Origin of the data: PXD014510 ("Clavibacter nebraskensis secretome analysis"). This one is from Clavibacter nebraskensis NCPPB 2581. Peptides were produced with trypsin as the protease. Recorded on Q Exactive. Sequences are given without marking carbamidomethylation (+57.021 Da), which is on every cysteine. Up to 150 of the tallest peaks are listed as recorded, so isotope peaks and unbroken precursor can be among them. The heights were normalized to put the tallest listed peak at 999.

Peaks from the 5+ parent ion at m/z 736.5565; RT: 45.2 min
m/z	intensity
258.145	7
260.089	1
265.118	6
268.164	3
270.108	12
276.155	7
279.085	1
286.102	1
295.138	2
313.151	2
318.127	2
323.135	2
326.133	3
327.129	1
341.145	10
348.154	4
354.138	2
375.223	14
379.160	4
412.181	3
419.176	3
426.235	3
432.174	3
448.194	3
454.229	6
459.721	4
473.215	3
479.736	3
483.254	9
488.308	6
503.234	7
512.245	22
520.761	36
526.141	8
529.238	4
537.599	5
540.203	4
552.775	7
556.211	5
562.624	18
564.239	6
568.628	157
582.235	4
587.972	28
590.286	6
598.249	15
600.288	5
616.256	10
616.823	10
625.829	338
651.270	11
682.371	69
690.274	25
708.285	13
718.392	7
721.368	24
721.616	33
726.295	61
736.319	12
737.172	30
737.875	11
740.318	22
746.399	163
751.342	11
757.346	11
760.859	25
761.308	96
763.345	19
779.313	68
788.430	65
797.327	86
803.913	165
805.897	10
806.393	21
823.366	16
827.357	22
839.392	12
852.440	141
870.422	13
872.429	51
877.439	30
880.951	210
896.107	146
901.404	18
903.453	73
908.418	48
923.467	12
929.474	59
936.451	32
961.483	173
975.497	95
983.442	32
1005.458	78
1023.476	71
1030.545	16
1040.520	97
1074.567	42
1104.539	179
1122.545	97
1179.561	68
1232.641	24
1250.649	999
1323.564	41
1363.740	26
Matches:
1. YTTTDSGAPVASDEHSLSVGPDGAIPLHDHYLVEK	good
Theoretical neutral mass: 3677.7485 Da
Error: -0.7 ppm
Explained intensity: 69%
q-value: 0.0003
Species: Clavibacter nebraskensis
Measured neutral mass: 3677.746 Da
Order not fixed by the main ion series: Y1-T2, T3-D5, S6-G7, P9-V10, S12-S16, L17-V19, G23-A24, P26-L27, H30-Y31, E34-K35
Identified fragments:
  1250.649 y10
  625.829 y10^2+
  880.951 y16^2+
  961.483 y27^3+
  803.913 y14^2+
  746.399 y13^2+
  568.628 y15^3+
  896.107 y25^3+
  852.440 y15^2+
  1040.520 y8
  797.327 b8
  903.453 y7
  682.371 y11^2+
  779.313 b8-H2O
  788.430 y6
  726.295 b7
  872.429 y24^3+
  520.761 y8^2+
  1363.740 y11
  1232.641 y10-H2O
  512.245 y8-NH3^2+
  901.404 b18-H2O^2+
  1030.545 y19^2+
  375.223 y3
  708.285 b7-H2O
  270.108 internal GPD
  341.145 internal PDGA
  616.823 y10-H2O^2+
  276.155 y2
  258.145 y2-H2O
  503.234 internal LHDH
  265.118 b2
  454.229 internal PDGAI
  488.308 y4
  600.288 internal PLHDH
  348.154 b3-H2O
  582.235 b5
  529.238 internal DHYL
  419.176 internal TTTD
  268.164 internal APV
  354.138 internal EHS
  313.151 internal SGAP
  318.127 internal TTD
  260.089 internal DSG
  327.129 internal GPDG